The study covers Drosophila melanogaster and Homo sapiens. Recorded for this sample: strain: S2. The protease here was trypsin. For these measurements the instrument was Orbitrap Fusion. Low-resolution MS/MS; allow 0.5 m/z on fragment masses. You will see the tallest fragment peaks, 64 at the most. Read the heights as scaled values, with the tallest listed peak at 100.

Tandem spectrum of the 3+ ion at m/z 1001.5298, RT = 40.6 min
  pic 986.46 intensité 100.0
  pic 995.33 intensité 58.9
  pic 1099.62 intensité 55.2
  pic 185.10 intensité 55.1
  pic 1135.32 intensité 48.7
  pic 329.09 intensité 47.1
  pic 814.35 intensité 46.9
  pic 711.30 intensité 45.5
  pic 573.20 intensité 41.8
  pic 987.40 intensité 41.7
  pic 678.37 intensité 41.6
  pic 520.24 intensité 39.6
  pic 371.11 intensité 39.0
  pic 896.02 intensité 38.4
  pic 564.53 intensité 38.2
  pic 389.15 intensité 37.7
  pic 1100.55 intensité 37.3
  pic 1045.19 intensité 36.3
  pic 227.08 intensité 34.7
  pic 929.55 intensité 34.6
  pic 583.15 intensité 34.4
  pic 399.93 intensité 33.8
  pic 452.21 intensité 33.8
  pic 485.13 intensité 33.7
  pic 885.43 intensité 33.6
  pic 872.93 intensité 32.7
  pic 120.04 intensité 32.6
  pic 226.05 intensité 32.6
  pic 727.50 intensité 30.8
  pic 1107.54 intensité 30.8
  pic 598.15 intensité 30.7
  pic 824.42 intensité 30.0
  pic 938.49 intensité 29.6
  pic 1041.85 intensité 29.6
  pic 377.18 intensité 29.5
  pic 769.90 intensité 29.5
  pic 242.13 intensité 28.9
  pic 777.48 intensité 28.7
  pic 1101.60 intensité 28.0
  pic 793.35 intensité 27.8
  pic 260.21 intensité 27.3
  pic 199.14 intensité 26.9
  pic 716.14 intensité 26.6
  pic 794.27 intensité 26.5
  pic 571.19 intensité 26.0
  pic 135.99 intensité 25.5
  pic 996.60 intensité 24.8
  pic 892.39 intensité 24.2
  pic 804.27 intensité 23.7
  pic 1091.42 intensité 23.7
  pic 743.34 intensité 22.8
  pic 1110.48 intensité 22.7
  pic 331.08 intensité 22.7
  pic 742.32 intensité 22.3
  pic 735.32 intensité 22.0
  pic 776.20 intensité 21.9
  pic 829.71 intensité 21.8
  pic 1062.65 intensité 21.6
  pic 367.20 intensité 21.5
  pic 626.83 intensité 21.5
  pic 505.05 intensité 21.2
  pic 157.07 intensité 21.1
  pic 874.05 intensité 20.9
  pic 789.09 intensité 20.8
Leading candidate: LAGYDLTADC[Carbamidomethyl]PKDIQEIITALQAIELK, probability 99%
Precursor mass error: -0.2 ppm; Share of listed intensity explained: 39%; Bond coverage: 13 of 26; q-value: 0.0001; Protein: SD01637p (Paip1, Q7K581); Residues: 428-454; Organism: Drosophila melanogaster; Measured neutral mass: 3001.568 Da; Residues whose order the peaks leave open: L1-A2, G3-D5, L6-T7, A8-D9, C10-D13, Q15-E16, L21-Q22, A23-I24, L26-K27
Interpreted peaks: y9 = 986.46, y10 or y19^2 = 1099.62, b2 = 185.10, y20^2 = 1135.32, y7 = 814.35, b13^2 = 711.30, y5 = 573.20, y9 13C = 987.40, b5 = 520.24, b16^2 = 896.02, y3 = 389.15, y8 = 885.43, y18^2 = 1041.85, a4 = 377.18, b3 or y2-H2O = 242.13, y2 = 260.21, b7-H2O = 716.14, imm(Y) = 135.99, a9 = 892.39, y13^2 = 735.32, a2 = 157.07